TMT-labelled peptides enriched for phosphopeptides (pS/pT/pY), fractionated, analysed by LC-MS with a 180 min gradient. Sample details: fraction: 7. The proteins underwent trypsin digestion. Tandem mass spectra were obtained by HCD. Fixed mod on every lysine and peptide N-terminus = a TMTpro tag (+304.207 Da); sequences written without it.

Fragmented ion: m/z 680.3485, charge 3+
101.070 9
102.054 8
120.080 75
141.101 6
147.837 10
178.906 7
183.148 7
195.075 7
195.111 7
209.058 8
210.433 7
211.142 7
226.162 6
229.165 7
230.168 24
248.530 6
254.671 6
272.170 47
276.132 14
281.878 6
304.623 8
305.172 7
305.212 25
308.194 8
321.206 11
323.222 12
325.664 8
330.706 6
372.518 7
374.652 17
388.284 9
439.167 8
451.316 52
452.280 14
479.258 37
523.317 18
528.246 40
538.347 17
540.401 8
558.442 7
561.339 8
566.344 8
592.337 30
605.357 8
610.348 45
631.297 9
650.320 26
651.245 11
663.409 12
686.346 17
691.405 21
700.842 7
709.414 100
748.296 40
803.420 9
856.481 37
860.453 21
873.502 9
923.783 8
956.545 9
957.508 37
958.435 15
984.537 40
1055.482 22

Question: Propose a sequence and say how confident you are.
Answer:
* FASVFQPPLPPDS(ph)PR	99%

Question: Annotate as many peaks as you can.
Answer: {"272.170": "y2", "439.167": "y3", "651.245": "y5", "748.296": "y6", "374.652": "y6++", "958.435": "y8", "1055.482": "y9", "528.246": "y9++", "452.280": "b1", "523.317": "b2", "610.348": "b3", "709.414": "b4", "856.481": "b5", "984.537": "b6", "650.320": "y6-H3PO4", "325.664": "y6-H3PO4++", "860.453": "y8-H3PO4", "957.508": "y9-H3PO4", "479.258": "y9-H3PO4++", "592.337": "b3-H2O", "691.405": "b4-H2O", "956.545": "a6", "183.148": "internal-PL-CO", "195.111": "internal-PP", "211.142": "internal-PL", "276.132": "internal-FQ", "308.194": "internal-PPL", "101.070": "imm(Q)", "120.080": "imm(F)", "305.212": "whole tag"}